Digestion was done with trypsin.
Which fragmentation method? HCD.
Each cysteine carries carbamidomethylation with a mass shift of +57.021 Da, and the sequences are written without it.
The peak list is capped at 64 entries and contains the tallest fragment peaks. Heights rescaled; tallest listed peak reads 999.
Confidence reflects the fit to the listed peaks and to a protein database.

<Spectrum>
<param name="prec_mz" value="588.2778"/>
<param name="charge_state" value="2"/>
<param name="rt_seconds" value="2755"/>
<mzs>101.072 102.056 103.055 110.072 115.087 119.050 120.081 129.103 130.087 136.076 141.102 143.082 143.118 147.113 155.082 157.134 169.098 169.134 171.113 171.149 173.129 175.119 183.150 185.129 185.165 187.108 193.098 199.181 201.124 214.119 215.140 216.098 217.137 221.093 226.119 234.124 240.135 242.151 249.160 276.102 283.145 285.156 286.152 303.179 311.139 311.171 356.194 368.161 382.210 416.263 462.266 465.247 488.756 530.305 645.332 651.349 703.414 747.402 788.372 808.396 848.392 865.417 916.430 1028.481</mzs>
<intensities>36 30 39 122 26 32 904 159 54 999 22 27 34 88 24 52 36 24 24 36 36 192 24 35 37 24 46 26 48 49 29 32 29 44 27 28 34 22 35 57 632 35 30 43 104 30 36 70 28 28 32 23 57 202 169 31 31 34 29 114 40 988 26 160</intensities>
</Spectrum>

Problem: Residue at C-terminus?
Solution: R, that is, arginine.

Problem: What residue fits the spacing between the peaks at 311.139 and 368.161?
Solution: Taking the difference yields 57.022, in agreement with glycine (G), residue mass 57.021.

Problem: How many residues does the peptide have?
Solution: It has 9 residues.

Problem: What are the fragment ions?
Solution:
175.119: y1
303.179: y2
416.263: y3
530.305: y4
645.332: y5
808.396: y6
865.417: y7
1028.481: y8
311.139: b2
368.161: b3
286.152: y2-NH3
848.392: y7-NH3
283.145: a2
193.098: internal YG-CO
221.093: internal YG
242.151: internal LQ
356.194: internal NLQ
101.072: Q immonium
120.081: F immonium
136.076: Y immonium

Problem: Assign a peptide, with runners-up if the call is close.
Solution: {"FYGYDNLQR": "very strong"}